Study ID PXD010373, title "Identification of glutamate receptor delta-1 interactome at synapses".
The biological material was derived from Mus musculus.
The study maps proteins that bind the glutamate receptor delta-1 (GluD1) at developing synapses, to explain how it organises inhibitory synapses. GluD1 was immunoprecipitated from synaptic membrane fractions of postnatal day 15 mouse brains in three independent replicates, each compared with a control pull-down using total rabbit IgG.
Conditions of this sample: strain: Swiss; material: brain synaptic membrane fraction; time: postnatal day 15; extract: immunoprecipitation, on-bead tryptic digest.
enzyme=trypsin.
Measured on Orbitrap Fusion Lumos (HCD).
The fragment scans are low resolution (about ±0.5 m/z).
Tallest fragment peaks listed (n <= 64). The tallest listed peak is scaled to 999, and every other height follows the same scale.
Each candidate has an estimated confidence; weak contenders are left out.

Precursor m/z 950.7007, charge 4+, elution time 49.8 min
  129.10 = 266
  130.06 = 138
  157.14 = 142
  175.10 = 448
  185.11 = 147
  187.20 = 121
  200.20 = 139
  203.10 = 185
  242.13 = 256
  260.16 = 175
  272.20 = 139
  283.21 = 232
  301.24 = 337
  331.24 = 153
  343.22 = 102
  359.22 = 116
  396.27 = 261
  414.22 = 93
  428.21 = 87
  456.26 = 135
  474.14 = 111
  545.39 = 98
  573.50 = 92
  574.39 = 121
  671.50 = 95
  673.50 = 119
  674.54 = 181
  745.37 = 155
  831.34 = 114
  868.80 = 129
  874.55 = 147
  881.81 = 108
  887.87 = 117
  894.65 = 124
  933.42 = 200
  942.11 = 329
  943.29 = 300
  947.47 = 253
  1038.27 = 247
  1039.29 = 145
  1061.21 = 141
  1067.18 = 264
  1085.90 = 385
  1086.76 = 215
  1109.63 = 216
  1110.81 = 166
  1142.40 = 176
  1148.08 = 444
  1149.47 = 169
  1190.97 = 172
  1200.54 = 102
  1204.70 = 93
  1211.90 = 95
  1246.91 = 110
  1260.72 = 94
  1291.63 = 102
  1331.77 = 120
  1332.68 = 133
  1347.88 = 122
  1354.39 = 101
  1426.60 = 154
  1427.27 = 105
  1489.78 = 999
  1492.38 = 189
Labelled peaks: 175.10 y1+ +R, 574.39 y5+, 673.50 y6+ +V, 874.55 y8+ +SN, 1260.72 y12+, 674.54 y13++ +S, 831.34 y23+++, 1354.39 y25++ +TD, 1426.60 y27++ +GS, 1067.18 y30+++ +SEM, 1085.90 y31+++ +G, 1109.63 y32+++ +A, 1148.08 y33+++ +D, 203.10 b2+ +TT, 260.16 b3+ +G, 359.22 b4+ +V, 474.14 b5+ +D, 157.14 y1-H2O+, 428.21 y4-NH3+, 185.11 b2-H2O+, 242.13 b3-H2O+, 456.26 b5-H2O+, 887.87 b18-H2O++, 331.24 a4+, 545.39 b6+ or y10++
Rank 1: TTGVDAGSEMGSTDILEKETTESLSNGTNSNVEAAKR
Match probability: 0.99
Could also be: -
Mods: none
Molecular formula: C152H255N45O66S
Bond coverage: 15 of 36
Species: Mus musculus
Neutral mass: 3798.774 Da